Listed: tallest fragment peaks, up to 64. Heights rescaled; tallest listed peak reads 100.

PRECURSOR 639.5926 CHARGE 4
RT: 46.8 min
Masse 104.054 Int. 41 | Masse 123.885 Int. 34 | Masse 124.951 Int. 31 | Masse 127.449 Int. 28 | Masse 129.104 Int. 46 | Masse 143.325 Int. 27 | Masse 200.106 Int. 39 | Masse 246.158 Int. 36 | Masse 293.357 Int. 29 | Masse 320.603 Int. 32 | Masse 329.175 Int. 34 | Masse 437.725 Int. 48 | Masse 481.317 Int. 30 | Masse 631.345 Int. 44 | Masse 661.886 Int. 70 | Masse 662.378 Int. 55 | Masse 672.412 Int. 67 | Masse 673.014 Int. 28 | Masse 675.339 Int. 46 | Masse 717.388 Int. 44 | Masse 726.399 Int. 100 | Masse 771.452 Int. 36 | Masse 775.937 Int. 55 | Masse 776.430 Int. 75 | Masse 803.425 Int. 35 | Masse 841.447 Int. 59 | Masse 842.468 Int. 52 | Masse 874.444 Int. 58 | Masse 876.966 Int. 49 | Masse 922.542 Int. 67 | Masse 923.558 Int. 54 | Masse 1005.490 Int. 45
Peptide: KYGGPTAQAMVESALEHIALLEAR
Posterior probability: 0.90
PTMs: none
Elemental formula: C112H183N31O35S
Theoretical neutral mass: 2554.3214 Da
Mass error: +7.8 ppm
Explained intensity: 55%
Cleavages seen: 10 of 23
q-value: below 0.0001
Annotated peaks: 726.399 y13^2, 661.886 y12^2, 922.542 y8, 672.412 y6, 841.447 y15^2, 874.444 b9, 775.937 y14^2, 876.966 y16^2, 437.725 b9^2, 675.339 b7, 1005.490 b10, 717.388 y20^3, 104.054 immonium M, 246.158 y2, 329.175 b7-H2O^2

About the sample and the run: Conditions of this sample: material: cells; genotype: wild type; treatment: electron donor: ethanol; dose: 20 mM; medium: sulfate basal medium with cobalt and vitamin B12; time: mid-exponential phase. For digestion, trypsin was used. The peptide ions were fragmented by HCD; the mass spectrometer was Orbitrap Exploris 480.